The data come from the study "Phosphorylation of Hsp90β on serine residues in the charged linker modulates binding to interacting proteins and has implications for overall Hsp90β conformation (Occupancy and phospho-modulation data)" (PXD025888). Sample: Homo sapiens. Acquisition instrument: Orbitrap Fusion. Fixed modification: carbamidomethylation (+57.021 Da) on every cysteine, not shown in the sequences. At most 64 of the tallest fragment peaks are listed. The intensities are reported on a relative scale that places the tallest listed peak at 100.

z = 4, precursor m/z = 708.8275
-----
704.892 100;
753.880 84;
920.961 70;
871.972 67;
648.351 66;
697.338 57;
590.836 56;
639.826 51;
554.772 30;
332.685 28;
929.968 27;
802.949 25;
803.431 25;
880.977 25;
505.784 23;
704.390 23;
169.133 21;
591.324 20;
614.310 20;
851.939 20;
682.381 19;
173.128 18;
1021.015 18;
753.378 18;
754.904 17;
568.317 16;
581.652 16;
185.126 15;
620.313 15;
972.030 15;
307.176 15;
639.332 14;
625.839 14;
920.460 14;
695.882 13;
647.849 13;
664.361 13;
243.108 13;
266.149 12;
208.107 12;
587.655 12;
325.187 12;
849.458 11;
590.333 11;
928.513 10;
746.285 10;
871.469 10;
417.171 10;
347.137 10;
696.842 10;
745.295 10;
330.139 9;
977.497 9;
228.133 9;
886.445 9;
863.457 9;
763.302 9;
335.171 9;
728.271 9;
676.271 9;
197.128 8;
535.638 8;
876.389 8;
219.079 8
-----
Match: AGMSSNQSISS[Phospho]PVLDAVPR[Label:13C(6)15N(4)]T[Phospho]PSR[Label:13C(6)15N(4)]ER[Label:13C(6)15N(4)] (confidence 0.90)
Formula: C90[13C]18H186N24[15N]12O45P2S | Precursor error: -0.3 ppm | Explained intensity: 53% | Taxon: Homo sapiens | Stretches of unproven order: A1-S4, S5-Q7, S10-S11, P12-V13, A16-V17, P18-T20, P21-E24
Identified fragments: 185.126 y1, 664.361 y5, 332.685 y5++, 554.772 y8++, 639.826 y10++, 697.338 y11++, 753.880 y12++, 851.939 y14++, 347.137 b4, 676.271 b7, 763.302 b8, 876.389 b9, 505.784 y8-H3PO4++, 590.836 y10-H3PO4++, 648.351 y11-H3PO4++, 704.892 y12-H3PO4++, 802.949 y14-H3PO4++, 886.445 y15-H3PO4++, 929.968 y16-H3PO4++, 745.295 b8-H2O, 169.133 PV-CO internal, 197.128 PV internal, 219.079 MS internal, 243.108 NQ internal, 330.139 SNQ internal, 417.171 SSNQ internal